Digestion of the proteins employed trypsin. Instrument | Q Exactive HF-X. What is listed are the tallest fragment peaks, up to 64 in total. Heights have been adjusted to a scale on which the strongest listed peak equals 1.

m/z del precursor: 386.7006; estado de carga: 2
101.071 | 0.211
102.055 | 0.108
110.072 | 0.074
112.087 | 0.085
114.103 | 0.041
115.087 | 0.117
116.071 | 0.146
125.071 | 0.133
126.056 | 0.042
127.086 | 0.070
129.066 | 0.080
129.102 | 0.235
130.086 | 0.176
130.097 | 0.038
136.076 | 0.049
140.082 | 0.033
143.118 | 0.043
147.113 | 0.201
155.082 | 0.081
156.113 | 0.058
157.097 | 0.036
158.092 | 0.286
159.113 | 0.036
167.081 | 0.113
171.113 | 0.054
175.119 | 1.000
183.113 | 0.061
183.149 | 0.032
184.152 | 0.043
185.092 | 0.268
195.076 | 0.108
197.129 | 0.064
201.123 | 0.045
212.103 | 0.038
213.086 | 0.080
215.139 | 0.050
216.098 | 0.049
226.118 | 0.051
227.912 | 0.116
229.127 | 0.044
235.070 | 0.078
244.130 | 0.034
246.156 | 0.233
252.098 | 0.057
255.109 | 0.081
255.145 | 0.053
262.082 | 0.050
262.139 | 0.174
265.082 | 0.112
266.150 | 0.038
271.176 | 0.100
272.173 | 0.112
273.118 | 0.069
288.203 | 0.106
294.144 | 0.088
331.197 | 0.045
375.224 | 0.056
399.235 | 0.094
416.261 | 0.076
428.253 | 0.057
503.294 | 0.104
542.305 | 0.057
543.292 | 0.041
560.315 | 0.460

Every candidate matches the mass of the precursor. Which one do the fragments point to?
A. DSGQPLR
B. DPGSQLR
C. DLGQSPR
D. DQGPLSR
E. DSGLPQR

The answer is B.

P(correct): 0.98
Peak annotations:
| m/z | ion |
|---|---|
| 101.07 | imm(Q) |
| 112.09 | imm(R-17) |
| 127.09 | internal PG-28 |
| 155.08 | internal PG |
| 158.09 | y1-17 |
| 175.12 | y1 |
| 185.09 | a2 |
| 195.08 | b2-18 |
| 213.09 | b2 |
| 216.10 | internal SQ |
| 252.10 | b3-18 |
| 255.11 | internal GSQ-18 |
| 271.18 | y2-17 |
| 273.12 | internal GSQ |
| 288.20 | y2 |
| 399.24 | y3-17 |
| 416.26 | y3 |
| 503.29 | y4 |
| 542.31 | y5-18 |
| 543.29 | y5-17 |
| 560.32 | y5 |